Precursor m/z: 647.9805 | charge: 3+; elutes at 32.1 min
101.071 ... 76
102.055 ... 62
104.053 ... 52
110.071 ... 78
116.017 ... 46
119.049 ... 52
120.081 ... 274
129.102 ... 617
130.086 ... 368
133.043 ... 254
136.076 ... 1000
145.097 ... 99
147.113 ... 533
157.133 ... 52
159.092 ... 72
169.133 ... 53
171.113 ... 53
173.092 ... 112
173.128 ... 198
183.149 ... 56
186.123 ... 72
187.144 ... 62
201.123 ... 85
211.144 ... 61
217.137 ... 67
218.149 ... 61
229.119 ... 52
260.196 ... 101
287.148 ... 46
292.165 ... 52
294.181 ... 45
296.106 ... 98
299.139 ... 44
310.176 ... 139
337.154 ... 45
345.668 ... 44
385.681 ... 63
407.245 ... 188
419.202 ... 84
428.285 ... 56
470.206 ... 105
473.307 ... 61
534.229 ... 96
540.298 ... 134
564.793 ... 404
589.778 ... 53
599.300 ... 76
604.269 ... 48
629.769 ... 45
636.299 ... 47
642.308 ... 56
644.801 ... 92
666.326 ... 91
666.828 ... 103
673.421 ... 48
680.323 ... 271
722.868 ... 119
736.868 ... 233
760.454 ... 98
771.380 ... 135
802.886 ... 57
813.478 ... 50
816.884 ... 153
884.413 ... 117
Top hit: FRDDRPLIDC[Carbamidomethyl]AIC[Carbamidomethyl]YK 0.99
PTMs: carbamidomethylation on C10 and carbamidomethylation on C13; Calculated monoisotopic mass: 1940.9237 Da; From protein: Retinoic acid receptor responder protein 2 (LOC106590176, A0A1S3Q8W9); Taxon: Salmo salar; Observed mass: 1940.920 Da
Peak assignments:
F immonium: 120.081
y1-H2O: 129.102
y1-NH3: 130.086
C(cam) immonium: 133.043
Y immonium: 136.076
y1: 147.113
PL-CO internal: 183.149
ID-CO internal: 201.123
PL internal: 211.144
ID internal: 229.119
b2-NH3: 287.148
y2-H2O: 292.165
y2: 310.176
b5-NH3 2+: 337.154
b5 2+: 345.668
b6-NH3 2+: 385.681
b3: 419.202
y3: 470.206
b4: 534.229
b9 2+: 564.793
b10-NH3 2+: 636.299
prec-NH3 3+: 642.308
b10 2+: 644.801
b11 2+: 680.323
b12 2+: 736.868
b13 2+: 816.884

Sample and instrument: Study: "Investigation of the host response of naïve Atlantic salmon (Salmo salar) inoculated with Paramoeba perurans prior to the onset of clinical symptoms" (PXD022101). The sample was taken from Salmo salar. Serum diluted in Tris/SDS buffer, reduced with DTT, FASP clean-up, iodoacetamide alkylation, trypsin digestion, C18 StageTip desalting; 60 min C18 nanoLC gradient, Q Exactive data-dependent top-12 HCD, label-free. The sample: material: blood serum. Digested with trypsin. Measured on Q Exactive (HCD).